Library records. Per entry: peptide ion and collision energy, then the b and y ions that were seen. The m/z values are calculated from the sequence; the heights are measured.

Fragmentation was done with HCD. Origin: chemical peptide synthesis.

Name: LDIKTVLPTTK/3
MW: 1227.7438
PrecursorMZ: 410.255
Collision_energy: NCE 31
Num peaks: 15
147.113 17 y1
223.634 34 y4²⁺
229.118 13 b2
248.160 31 y2
349.208 18 y3
444.282 11 y8²⁺
446.261 100 y4
470.297 7 b4
558.337 17 y10²⁺
559.345 18 y5
571.345 10 b5
658.413 6 y6
670.413 24 b6
759.461 21 y7
887.556 5 y8

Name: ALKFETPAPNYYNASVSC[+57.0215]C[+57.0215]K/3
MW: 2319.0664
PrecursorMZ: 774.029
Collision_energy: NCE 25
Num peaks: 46
147.113 3 y1
185.128 4 b2
307.143 8 y2
313.223 3 b3
327.141 1 y5²⁺
394.221 3 b7²⁺
406.175 1 y7²⁺
429.740 3 b8²⁺
460.292 5 b4
463.197 3 y8²⁺
467.174 11 y3
478.266 4 b9²⁺
535.287 6 b10²⁺
544.729 8 y9²⁺
554.206 50 y4
589.334 18 b5
616.819 22 b11²⁺
626.260 4 y10²⁺
653.275 25 y5
690.382 39 b6
698.351 7 b12²⁺
731.808 100 y12²⁺
740.307 70 y6
755.372 6 b13²⁺
767.327 3 y13²⁺
787.435 2 b7
790.891 16 b14²⁺
811.344 47 y7
815.853 23 y14²⁺
834.407 4 b15²⁺
858.472 68 b8
866.377 11 y15²⁺
883.941 2 b16²⁺
925.387 69 y8
930.898 1 y16²⁺
1004.432 1 y17²⁺
1068.480 4 y18²⁺
1069.568 17 b10
1088.450 36 y9
1232.631 13 b11
1251.513 12 y10
1365.556 5 y11
1395.694 3 b12
1462.609 7 y12
1509.737 1 b13
1533.646 1 y13

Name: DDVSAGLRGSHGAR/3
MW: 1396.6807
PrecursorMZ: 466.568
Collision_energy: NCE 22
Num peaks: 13
175.119 1 y1
231.061 15 b2
303.178 1 y3
330.130 8 b3
370.699 1 y7²⁺
417.162 2 b4
427.241 1 y8²⁺
440.236 5 y4
455.752 14 y9²⁺
491.270 19 y10²⁺
534.786 100 y11²⁺
584.321 38 y12²⁺
641.834 3 y13²⁺

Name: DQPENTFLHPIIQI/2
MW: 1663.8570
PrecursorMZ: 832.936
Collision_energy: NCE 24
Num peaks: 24
132.102 1 y1
244.093 27 b2
260.160 12 y2
341.146 4 b3
373.245 5 y3
470.188 2 b4
486.329 1 y4
583.381 10 y5
584.231 1 b5
646.817 1 b11²⁺
685.279 2 b6
703.359 5 b12²⁺
711.393 100 y12²⁺
720.440 7 y6
767.388 6 b13²⁺
775.422 1 y13²⁺
945.431 1 b8
980.593 5 y8
1081.641 3 y9
1195.683 5 y10
1292.627 2 b11
1324.726 1 y11
1405.711 3 b12
1421.779 8 y12

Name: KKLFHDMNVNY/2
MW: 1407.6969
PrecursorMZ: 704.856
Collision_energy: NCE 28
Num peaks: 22
182.081 19 y1
257.197 9 b2
296.124 45 y2
370.281 10 b3
395.193 4 y3
450.742 4 b7²⁺
507.763 42 b8²⁺
509.235 2 y4
517.350 9 b4
557.297 60 b9²⁺
614.319 100 b10²⁺
640.276 5 y5
654.409 19 b5
769.436 14 b6
892.362 9 y7
900.476 9 b7
1014.519 15 b8
1039.430 5 y8
1113.587 47 b9
1152.514 8 y9
1227.630 6 b10
1280.609 4 y10

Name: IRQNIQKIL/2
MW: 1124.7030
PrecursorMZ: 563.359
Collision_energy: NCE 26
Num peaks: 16
132.102 1 y1
245.186 9 y2
270.192 1 b2
313.193 1 b5²⁺
373.281 7 y3
377.222 4 b6²⁺
398.251 1 b3
441.269 12 b7²⁺
497.811 100 b8²⁺
501.340 2 y4
506.817 4 y8²⁺
512.294 3 b4
625.378 18 b5
753.437 46 b6
856.525 1 y7
881.532 27 b7

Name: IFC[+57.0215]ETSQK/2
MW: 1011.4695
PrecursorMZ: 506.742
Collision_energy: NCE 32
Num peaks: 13
147.113 5 y1
261.160 16 b2
275.171 5 y2
362.203 12 y3
376.666 7 y6²⁺
421.190 3 b3
450.200 14 y7²⁺
463.251 18 y4
550.233 1 b4
592.294 21 y5
651.281 1 b5
752.324 100 y6
899.393 51 y7

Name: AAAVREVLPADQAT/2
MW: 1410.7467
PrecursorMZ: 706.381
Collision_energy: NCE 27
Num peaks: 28
120.066 2 y1
143.081 1 b2
191.103 4 y2
214.119 2 b3
313.187 1 b4
319.161 2 y3
349.203 1 b7²⁺
405.745 1 b8²⁺
434.188 1 y4
454.272 4 b9²⁺
469.288 2 b5
489.790 2 b10²⁺
547.304 3 b11²⁺
598.331 2 b6
602.278 37 y6
611.333 9 b12²⁺
646.852 21 b13²⁺
697.399 26 b7
715.362 6 y7
810.483 100 b8
907.536 1 b9
978.573 9 b10
1093.600 13 b11
1099.574 1 y10
1198.643 1 y11
1221.659 6 b12
1269.680 1 y12
1292.696 1 b13

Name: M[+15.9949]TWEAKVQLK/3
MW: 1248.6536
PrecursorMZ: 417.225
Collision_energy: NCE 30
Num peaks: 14
147.113 87 y1
244.166 6 y4²⁺
249.090 11 b2
260.197 51 y2
308.213 15 y5²⁺
343.732 83 y6²⁺
388.255 35 y3
408.253 55 y7²⁺
487.324 92 y4
495.739 35 b8²⁺
501.293 100 y8²⁺
615.419 32 y5
686.456 75 y6
815.499 57 y7

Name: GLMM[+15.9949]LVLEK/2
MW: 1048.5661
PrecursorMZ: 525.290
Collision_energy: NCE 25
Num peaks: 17
147.113 13 y1
171.113 22 b2
276.155 11 y2
302.153 8 b3
374.717 1 y6²⁺
389.239 23 y3
440.238 100 y7²⁺
449.189 7 b4
488.308 15 y4
496.780 7 y8²⁺
562.273 7 b5
601.392 22 y5
661.341 9 b6
748.427 40 y6
774.425 4 b7
879.468 56 y7
903.468 3 b8